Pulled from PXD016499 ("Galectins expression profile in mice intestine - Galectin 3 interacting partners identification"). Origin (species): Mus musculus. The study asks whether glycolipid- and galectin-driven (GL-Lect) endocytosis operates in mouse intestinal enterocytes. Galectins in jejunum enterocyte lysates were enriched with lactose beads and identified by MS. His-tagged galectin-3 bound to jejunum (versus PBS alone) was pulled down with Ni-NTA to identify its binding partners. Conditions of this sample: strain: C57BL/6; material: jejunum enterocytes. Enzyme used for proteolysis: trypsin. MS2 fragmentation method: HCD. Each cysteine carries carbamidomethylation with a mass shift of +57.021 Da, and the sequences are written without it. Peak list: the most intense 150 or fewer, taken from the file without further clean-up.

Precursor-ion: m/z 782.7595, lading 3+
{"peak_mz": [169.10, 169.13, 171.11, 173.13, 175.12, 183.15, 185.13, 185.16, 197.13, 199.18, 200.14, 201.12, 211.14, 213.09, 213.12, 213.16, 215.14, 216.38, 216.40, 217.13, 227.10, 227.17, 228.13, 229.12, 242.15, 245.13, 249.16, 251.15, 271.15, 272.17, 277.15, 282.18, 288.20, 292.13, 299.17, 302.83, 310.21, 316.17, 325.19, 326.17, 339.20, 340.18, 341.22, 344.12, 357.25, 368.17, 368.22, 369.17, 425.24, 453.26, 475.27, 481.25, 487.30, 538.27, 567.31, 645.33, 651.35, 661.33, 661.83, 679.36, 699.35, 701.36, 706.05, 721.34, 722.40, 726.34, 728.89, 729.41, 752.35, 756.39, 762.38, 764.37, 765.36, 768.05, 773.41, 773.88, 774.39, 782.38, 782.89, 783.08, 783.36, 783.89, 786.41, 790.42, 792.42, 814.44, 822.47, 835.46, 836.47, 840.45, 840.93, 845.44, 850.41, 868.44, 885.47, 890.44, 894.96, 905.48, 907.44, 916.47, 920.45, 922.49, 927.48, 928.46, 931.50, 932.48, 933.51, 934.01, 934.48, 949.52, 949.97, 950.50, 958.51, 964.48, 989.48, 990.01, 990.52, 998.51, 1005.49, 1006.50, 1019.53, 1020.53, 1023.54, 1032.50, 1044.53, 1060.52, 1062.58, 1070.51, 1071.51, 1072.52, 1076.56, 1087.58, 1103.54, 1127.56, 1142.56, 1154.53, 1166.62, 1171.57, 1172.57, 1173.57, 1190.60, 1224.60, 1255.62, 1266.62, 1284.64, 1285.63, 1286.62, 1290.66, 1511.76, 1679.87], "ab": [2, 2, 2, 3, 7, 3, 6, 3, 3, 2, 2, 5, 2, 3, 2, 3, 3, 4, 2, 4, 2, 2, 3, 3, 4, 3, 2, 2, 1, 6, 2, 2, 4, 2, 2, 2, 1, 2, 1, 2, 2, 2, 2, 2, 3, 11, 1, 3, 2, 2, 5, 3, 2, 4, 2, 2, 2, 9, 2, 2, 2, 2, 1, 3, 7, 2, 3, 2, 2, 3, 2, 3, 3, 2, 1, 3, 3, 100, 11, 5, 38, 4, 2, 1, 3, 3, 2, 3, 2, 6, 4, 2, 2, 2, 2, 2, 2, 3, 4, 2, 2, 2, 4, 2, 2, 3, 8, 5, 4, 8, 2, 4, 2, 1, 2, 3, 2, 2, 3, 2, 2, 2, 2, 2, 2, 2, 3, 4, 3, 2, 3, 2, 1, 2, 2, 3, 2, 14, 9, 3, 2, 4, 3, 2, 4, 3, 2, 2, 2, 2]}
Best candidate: [+26.0157]-FGHLGLAINLITYDDRFNLK
How sure: strong
Monoisotopic mass: 2345.2532 Da; Matched intensity: 23%; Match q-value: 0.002; Source protein: Probable ATP-dependent RNA helicase DDX6 (Ddx6, P54823); Residues: 428-447; Taxon: Mus musculus; Precursor neutral mass: 2345.257 Da
Peak assignments: internal-GLA 242.15 | y5++ 339.20 | a3 340.18 | internal-INL 341.22 | b3 368.17 | b3 M+1 369.17 | b9++ 475.27 | b4 481.25 | b5 538.27 | b6 651.35 | y18+++ 706.05 | b7 722.40 | y12++ 756.39 | y6 792.42 | b8 835.46 | b8 M+1 836.47 | y7-NH3 890.44 | y7 907.44 | b9-H2O 931.50 | b9-NH3 932.48 | y16++ 933.51 | y16++ M+1 934.01 | b9 949.52 | y8 1070.51 | y8 M+1 1071.51 | y9-NH3 1154.53 | y9 1171.57 | y9 M+1 1172.57 | y9 M+2 1173.57 | y10-H2O 1266.62 | y10 1284.64 | y12 1511.76